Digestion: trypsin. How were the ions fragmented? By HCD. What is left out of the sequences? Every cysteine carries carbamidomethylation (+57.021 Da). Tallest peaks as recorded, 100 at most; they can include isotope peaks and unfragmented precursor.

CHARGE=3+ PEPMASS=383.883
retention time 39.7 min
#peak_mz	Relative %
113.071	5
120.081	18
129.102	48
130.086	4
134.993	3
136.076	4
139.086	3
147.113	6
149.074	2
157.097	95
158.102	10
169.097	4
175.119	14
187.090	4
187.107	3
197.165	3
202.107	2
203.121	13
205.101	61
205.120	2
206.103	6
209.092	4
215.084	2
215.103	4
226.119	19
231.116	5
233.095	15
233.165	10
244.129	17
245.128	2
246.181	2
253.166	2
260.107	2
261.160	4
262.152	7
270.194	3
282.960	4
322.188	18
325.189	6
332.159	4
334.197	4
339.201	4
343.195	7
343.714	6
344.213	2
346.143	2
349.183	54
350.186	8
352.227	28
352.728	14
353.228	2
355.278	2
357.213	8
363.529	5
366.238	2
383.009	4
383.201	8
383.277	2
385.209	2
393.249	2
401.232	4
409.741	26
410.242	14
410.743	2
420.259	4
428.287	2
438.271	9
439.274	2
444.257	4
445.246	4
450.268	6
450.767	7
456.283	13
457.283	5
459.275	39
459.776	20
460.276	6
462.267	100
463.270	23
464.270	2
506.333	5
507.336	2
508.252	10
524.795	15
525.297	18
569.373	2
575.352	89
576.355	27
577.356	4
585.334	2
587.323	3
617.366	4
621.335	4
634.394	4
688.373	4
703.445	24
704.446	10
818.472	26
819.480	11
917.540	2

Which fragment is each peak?
175.119: y1; 187.107: internal VD-CO; 203.121: internal MV-CO; 205.101: a2; 206.103: a2 M+1; 215.084: b2-H2O; 215.103: internal VD; 231.116: internal MV; 233.095: b2; 244.129: internal DK; 245.128: y2-NH3; 262.152: y2; 343.195: internal VDK; 343.714: y6-NH3^2+; 344.213: y6-NH3^2+ M+1; 346.143: internal MVD; 349.183: y3; 350.186: y3 M+1; 352.227: y6^2+; 352.728: y6^2+ M+1; 353.228: y6^2+ M+2; 357.213: internal DKL; 401.232: b7^2+; 409.741: y7^2+; 410.242: y7^2+ M+1; 410.743: y7^2+ M+2; 444.257: y4-H2O; 445.246: y4-NH3; 450.268: y8-H2O^2+; 456.283: internal VDKL; 457.283: internal VDKL M+1; 459.275: y8^2+; 459.776: y8^2+ M+1; 460.276: y8^2+ M+2; 462.267: y4; 463.270: y4 M+1; 464.270: y4 M+2; 524.795: y9^2+; 525.297: y9^2+ M+1; 575.352: y5; 576.355: y5 M+1; 577.356: y5 M+2; 688.373: b6; 703.445: y6; 704.446: y6 M+1; 818.472: y7; 819.480: y7 M+1; 917.540: y8

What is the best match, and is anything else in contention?
TMVDKLLSSR (near certain)

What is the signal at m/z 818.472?
The m/z 818.472 peak is y7, meaning the last 7 residues (DKLLSSR), charge 1+.

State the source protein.
Serine/threonine-protein kinase PLK1 (PLK1, P53350), residues 585 to 594.

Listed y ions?
y1, y2, y3, y4, y5, y6, y7, y8 and y9.